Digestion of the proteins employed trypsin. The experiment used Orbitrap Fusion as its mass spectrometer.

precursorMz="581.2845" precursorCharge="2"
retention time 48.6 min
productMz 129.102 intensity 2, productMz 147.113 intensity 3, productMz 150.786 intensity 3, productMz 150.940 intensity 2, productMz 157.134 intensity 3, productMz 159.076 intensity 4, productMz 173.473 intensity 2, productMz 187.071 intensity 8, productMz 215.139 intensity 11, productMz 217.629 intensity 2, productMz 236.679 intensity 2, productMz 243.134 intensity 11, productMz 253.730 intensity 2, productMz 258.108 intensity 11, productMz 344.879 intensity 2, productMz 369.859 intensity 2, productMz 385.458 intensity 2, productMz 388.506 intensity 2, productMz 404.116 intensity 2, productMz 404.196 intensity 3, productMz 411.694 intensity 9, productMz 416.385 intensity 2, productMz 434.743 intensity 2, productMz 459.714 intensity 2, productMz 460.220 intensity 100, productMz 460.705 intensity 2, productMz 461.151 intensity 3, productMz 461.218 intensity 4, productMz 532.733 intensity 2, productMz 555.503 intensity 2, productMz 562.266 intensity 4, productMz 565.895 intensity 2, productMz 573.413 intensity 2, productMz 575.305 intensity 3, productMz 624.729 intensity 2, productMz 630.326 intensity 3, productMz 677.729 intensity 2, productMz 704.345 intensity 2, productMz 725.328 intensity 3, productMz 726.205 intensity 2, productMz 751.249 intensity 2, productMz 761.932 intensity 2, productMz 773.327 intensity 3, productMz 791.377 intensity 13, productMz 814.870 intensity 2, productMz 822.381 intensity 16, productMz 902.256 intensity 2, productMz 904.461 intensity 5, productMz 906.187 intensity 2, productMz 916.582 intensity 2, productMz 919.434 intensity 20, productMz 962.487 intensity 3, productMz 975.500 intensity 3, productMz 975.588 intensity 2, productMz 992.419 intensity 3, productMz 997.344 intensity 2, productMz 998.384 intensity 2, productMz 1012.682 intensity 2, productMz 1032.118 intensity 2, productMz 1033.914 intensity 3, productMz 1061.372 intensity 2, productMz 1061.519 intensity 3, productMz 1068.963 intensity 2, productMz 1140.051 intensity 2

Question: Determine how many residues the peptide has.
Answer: The peptide is 11 residues long.

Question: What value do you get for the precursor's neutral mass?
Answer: 1160.554 Da, obtained as 2 × (m/z − 1.00728).

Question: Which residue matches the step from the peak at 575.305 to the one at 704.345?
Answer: The separation is 129.040, consistent with glutamate (E) at residue mass 129.043.

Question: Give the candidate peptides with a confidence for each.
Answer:
1. GEALSEDELAK | 0.99

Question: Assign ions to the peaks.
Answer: {"y1-18": 129.102, "y1": 147.113, "a2": 159.076, "b2": 187.071, "b3": 258.108, "y5": 575.305, "y6": 704.345, "y7": 791.377, "y8": 904.461, "y9": 975.500}

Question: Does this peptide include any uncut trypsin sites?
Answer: Zero missed sites.

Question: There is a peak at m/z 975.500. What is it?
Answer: At m/z 975.500 the ion is y9, which denotes the last 9 residues (ALSEDELAK), charge 1+.

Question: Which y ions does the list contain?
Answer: y1, y5, y6, y7, y8 and y9.